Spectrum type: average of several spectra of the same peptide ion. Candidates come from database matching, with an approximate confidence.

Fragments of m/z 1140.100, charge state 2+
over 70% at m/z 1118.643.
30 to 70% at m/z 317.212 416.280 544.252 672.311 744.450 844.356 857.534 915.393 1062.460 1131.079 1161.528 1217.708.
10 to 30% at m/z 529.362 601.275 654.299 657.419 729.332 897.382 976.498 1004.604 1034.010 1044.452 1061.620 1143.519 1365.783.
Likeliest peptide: LVDTN(deam)GAGDAFVGGFLSQLVLGK (confidence 99%)
Modifications: deamidation on N5
Elemental formula: C103H163N25O33
Backbone bonds with an ion: 18 of 22
Labelled peaks: y3 (317.212), y4 (416.280), y5 (529.362), y6 (657.419), y7 (744.450), y8 (857.534), y9 (1004.604), y10 (1061.620), y11 (1118.643), y12 (1217.708), y20^2 (976.498), y21^2 (1034.010), b5 (544.252), b6 (601.275), b7 (672.311), b8 (729.332), b9 (844.356), b10 (915.393), b11 (1062.460), b12 (1161.528), b7-H2O (654.299), b10-H2O (897.382), b11-H2O (1044.452), b12-H2O (1143.519), parent-H2O^2 (1131.079)

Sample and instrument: Species: Zea mays. These are CID spectra.